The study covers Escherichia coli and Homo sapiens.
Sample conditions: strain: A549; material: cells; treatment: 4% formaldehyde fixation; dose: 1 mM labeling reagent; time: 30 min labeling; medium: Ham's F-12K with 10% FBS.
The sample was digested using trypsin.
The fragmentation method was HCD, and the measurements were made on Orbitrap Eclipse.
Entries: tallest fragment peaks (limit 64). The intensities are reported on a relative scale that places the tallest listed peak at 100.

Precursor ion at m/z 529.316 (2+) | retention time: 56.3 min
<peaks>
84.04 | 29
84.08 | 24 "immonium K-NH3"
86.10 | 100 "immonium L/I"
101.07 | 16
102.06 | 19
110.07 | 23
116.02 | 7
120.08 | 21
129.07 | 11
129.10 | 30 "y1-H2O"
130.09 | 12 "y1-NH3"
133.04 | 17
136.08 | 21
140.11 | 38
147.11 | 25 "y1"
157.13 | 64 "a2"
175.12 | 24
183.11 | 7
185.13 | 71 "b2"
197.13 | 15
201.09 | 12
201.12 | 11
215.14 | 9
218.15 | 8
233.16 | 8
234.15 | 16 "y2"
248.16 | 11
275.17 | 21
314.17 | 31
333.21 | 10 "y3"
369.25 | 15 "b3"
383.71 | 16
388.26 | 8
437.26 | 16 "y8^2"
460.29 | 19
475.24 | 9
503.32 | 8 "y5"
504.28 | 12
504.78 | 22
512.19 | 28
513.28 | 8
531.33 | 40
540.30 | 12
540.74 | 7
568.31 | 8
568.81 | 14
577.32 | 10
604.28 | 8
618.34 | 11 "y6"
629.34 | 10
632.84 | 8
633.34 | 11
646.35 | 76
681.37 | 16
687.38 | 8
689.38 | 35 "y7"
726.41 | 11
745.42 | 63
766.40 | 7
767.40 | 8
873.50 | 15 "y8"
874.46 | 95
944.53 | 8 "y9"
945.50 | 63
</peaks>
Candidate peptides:
1) LAK[+56.0262]ADGIVSK, highly likely
Mods: propionylation on K3
Matched intensity: 32%
Bond coverage: 8 of 9
Protein match: Small ribosomal subunit protein eS21 (RPS21, P63220)
Location: 72-81
Organism: Homo sapiens
Precursor neutral mass: 1056.617 Da
Order not shown by the fragments: G6-I7